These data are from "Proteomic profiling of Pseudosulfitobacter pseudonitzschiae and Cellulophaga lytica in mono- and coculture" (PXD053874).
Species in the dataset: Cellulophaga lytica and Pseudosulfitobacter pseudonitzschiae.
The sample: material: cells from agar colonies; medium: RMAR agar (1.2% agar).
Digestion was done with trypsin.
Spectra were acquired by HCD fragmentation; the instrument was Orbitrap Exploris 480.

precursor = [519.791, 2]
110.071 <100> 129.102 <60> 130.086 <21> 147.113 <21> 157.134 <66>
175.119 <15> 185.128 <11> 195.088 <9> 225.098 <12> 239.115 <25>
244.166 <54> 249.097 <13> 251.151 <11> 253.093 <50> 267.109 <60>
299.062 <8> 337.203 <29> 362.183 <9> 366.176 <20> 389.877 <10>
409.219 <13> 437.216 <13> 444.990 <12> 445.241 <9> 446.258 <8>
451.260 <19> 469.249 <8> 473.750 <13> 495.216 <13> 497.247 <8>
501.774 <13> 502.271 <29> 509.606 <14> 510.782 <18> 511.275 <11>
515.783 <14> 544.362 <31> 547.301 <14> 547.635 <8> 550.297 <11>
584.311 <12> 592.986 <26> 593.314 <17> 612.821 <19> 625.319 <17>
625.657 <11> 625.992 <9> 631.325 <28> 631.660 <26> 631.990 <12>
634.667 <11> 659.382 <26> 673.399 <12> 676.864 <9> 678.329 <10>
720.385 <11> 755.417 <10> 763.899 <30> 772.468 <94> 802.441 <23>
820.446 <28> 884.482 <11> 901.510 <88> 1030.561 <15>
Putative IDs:
#1 HEIDKAGLR	99%
Modified residues: none
Elemental formula: C44H75N15O14
Calculated monoisotopic mass: 1037.5618 Da
Matched intensity: 37%
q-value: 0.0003
Order not shown by the fragments: K5-L8
Labelled peaks: 110.071 (imm. H), 175.119 (y1+), 239.115 (a2+), 249.097 (b2-H2O+), 267.109 (b2+), 362.183 (b3-H2O+), 451.260 (y8++), 495.216 (b4+), 510.782 (precursor-H2O++), 511.275 (precursor-NH3++), 544.362 (y5+), 659.382 (y6+), 772.468 (y7+), 884.482 (y8-NH3+), 901.510 (y8+)
Likely co-fragmented peptide: AIDHLSSKGHEVEARPTTK/4 at m/z 519.78, with 147.113 (y1+), 185.128 (b2+), 437.216 (b4+), 446.258 (y4+), 550.297 (b5+), 673.399 (y6+), 802.441 (y7+)